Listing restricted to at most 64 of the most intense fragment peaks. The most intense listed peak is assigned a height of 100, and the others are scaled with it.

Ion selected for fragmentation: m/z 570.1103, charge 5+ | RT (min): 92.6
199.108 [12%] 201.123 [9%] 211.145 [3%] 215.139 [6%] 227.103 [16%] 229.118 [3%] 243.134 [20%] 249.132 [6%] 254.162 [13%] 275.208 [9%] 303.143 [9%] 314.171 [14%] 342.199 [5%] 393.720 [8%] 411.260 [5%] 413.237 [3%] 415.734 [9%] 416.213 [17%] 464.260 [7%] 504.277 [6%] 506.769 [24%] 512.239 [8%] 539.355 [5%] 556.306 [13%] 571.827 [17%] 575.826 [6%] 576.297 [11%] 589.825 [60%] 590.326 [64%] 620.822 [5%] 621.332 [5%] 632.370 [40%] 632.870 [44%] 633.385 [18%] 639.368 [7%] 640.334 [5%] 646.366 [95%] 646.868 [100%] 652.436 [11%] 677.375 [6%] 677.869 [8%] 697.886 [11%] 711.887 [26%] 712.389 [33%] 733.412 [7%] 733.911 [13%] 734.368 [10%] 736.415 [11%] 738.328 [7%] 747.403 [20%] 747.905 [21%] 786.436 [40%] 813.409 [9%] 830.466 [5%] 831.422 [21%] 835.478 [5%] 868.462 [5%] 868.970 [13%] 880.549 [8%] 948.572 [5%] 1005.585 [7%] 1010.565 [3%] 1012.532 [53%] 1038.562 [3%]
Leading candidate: PRPPRPEPPPGLMALEVPEPLGEDKK
Confidence: 0.99
Chemical formula: C128H208N34O37S; Cleavages seen: 14 of 25
Explained peaks: b2 (254.16) | y2 (275.21) | int(ALE) (314.17) | b9^3 (342.20) | y7^2 (393.72) | int(ALEV) (413.24) | b7^2 (415.73) | b8^2 (464.26) | b9-17^2 (504.28) | y9^2 (506.77) | int(PLGED) (512.24) | y10^2 (556.31) | y5 (576.30) | b11^2 (589.83) | b11^2 13C (590.33) | y11^2 (620.82) | int(PLGEDK) (640.33) | b12^2 (646.37) | b12^2 13C (646.87) | y12^2 (677.38) | b13^2 (711.89) | prec^4 (712.39) | b14^2 (747.40) | b14^2 13C (747.91) | y7 (786.44) | b7 (830.47) | b16^2 (868.46) | y9 (1012.53)

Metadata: The specimen is from Homo sapiens. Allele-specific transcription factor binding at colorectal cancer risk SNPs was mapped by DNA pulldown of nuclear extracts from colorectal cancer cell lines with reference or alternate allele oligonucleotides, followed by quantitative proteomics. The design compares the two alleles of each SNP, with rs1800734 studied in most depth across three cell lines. Recorded for this sample: strain: COLO320. Protease: trypsin. The spectra were recorded with HCD fragmentation.